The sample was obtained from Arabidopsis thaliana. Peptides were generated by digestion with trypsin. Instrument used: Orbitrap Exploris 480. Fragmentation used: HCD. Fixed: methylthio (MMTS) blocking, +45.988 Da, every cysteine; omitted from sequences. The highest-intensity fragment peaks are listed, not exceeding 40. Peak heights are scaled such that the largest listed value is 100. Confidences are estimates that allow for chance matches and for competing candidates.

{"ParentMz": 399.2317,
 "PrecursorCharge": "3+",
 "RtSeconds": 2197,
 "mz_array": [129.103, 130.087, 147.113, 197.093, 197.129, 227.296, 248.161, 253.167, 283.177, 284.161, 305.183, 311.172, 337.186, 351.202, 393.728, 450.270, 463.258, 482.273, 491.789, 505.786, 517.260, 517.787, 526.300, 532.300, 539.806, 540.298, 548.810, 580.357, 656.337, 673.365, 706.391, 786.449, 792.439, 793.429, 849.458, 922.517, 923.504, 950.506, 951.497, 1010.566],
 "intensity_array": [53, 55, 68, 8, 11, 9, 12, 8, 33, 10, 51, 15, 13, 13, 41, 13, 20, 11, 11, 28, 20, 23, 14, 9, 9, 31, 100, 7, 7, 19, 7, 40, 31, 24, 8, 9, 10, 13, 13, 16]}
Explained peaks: 129.103: y1-H2O; 130.087: y1-NH3; 147.113: y1; 197.093: b2-NH3; 197.129: int. T(-h2o)L; 248.161: y2; 305.183: y3; 311.172: int. NT(-h2o)L; 337.186: y6^2; 393.728: y7^2; 450.270: y8^2; 482.273: int. IRPD; 491.789: y9^2; 517.260: y5; 539.806: y10-H2O^2; 540.298: y10-NH3^2; 548.810: y10^2; 656.337: y6-NH3; 673.365: y6; 786.449: y7
Sequence: VNT(-h2o)LIRPDGTK
How sure: good
Other contenders: n/a
Formula: C52H90N16O16 | Monoisotopic mass: 1194.6721 Da | Error: +1.0 ppm | Backbone bonds with an ion: 9 of 10 | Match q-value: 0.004 | Precursor neutral mass: 1194.673 Da